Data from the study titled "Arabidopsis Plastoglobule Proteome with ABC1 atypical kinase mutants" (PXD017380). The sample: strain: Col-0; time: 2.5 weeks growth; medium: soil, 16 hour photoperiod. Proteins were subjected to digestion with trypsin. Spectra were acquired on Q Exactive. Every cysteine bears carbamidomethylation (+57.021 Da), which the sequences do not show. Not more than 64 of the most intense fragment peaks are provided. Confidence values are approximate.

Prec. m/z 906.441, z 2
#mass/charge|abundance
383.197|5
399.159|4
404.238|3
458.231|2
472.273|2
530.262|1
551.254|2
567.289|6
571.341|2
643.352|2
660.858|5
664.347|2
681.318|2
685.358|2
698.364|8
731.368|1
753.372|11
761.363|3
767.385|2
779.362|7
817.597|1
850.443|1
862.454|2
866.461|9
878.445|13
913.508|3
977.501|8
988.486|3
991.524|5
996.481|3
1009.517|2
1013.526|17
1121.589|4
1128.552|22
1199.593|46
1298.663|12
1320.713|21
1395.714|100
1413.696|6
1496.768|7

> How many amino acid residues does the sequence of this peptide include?
Residue count: 16.

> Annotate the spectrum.
int. PVAD (383.197), b4-H2O (399.159), int. PVADF (530.262), y5 (567.289), int. PVADFL (643.352), y12++ (698.364), y6 (753.372), y7 (866.461), y8 (1013.526), y9 (1128.552), y10 (1199.593), y11 (1298.663), y12 (1395.714), y13 (1496.768)

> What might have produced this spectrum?
EGETPVADFLWYSAAR (0.99)

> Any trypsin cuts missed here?
Missed sites: 0.

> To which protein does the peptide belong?
Protein RETICULATA-RELATED 6, chloroplastic (RER6, Q8RWG3), residues 396 to 411; it is shared, with other genes numbering 2.

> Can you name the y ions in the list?
y5, y6, y7, y8, y9, y10, y11, y12 and y13.